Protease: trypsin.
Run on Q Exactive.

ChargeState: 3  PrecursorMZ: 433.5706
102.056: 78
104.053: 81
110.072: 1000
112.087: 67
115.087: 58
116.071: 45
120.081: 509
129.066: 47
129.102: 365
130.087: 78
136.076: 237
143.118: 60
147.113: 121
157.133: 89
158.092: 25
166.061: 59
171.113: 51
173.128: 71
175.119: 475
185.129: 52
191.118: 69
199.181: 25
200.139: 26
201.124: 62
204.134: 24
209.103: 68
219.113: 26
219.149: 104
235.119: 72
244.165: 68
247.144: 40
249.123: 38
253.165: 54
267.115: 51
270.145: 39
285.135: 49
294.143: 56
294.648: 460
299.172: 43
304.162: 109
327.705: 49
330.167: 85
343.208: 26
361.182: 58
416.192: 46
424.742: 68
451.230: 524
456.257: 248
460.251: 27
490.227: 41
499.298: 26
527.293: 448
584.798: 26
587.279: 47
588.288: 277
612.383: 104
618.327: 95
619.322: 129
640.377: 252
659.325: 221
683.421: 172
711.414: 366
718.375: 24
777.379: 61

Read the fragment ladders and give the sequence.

Taking the precursor at m/z 433.5706 with its charge of 3+, we get a neutral mass of 1297.690 Da.

The y series goes from the C-terminus, and its starting value is water plus a proton (19.018):
y1 175.119: +156.101 = R
y2 304.162: +129.043 = E
y3 451.230: +147.068 = F
y4 588.288: +137.058 = H
y5 659.325: +71.037 = A
MH+ exceeds the last y ion by 639.37, corresponding to an unassigned stretch

The b series is read from the N-terminus and starts from a proton (1.007):
b ion 456.257: +455.250 = an unassigned stretch
b ion 527.293: +71.036 = A
b ion 640.377: +113.084 = L/I
b ion 711.414: +71.037 = A

Together the steps give <gap 455.250>ALAHFER, with each open stretch written as its mass. L stands for leucine or isoleucine, which have the same mass.

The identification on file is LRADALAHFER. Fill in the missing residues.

LRAD accounts for the 455.250 gap (calc. 455.249).
The peptide's calculated mass is 1297.689 Da.

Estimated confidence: very high, 99%
Identified fragments: 175.119 is y1, 304.162 is y2, 451.230 is y3, 588.288 is y4, 294.648 is y4^2, 659.325 is y5, 330.167 is y5^2, 456.257 is b4, 527.293 is b5, 640.377 is b6, 711.414 is b7, 424.742 is b8^2, 158.092 is y1-17, 584.798 is y10-17^2, 253.165 is b2-17, 499.298 is a5, 612.383 is a6, 683.421 is a7, 157.133 is internal AL-28, 185.129 is internal AL, 209.103 is internal AH, 285.135 is internal HF, 102.056 is immonium E, 110.072 is immonium H, 112.087 is immonium R-17, 120.081 is immonium F